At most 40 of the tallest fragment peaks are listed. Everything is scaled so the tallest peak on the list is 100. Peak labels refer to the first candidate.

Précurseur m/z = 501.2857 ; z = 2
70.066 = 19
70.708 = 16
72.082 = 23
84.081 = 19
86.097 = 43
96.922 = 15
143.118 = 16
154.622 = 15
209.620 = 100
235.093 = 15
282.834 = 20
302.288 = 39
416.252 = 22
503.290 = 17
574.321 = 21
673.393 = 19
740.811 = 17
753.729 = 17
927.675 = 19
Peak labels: 70.066 -> imm. P, 72.082 -> imm. V, 84.081 -> imm. K-NH3, 86.097 -> imm. L/I, 416.252 -> y4+, 503.290 -> y5+, 574.321 -> y6+, 673.393 -> y7+
Best match: GTGIVASPTAK
Probability correct: 90%
Not ruled out: -
Modified residues: none
Mass error: +1.5 ppm
Matched intensity: 39%
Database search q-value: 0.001
Measured neutral mass: 1000.557 Da

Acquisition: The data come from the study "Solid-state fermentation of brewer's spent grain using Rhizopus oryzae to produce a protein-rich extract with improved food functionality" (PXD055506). Species listed for the study: Hordeum vulgare and Rhizopus arrhizus. Proteins extracted in iST PreOmics Lyse buffer with focused ultrasonication, digested with the iST PreOmics kit; LC-MS/MS on a Q Exactive HF. enzyme=trypsin. Setup: Q Exactive HF, HCD.